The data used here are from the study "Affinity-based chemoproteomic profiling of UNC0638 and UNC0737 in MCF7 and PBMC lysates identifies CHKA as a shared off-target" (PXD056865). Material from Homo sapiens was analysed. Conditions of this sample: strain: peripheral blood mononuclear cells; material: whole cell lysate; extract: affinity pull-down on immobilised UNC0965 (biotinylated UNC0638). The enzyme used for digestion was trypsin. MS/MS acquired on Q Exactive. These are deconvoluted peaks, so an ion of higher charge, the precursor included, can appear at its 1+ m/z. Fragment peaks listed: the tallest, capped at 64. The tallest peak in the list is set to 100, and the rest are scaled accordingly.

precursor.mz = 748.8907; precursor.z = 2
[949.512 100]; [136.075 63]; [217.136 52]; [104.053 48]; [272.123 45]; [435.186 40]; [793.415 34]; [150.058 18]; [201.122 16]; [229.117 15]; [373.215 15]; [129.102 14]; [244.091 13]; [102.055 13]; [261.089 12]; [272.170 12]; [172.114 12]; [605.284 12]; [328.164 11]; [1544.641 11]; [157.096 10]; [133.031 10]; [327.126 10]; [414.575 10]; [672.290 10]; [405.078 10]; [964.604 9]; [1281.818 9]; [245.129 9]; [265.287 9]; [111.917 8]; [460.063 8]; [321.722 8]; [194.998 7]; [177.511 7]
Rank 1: [Carbamyl]-LDYLGVSYGLTPR
Estimated probability: 85%
Elemental formula: C68H105N17O21; Calculated mass: 1495.7671 Da; Share of listed intensity explained: 50%; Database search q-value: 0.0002; Precursor neutral mass: 1495.767 Da
Assignments: 272.170 = y2; 373.215 = y3; 793.415 = y7; 949.512 = y9; 157.096 = b1; 272.123 = b2; 435.186 = b3; 605.284 = b5; 129.102 = a1; 136.075 = Y immonium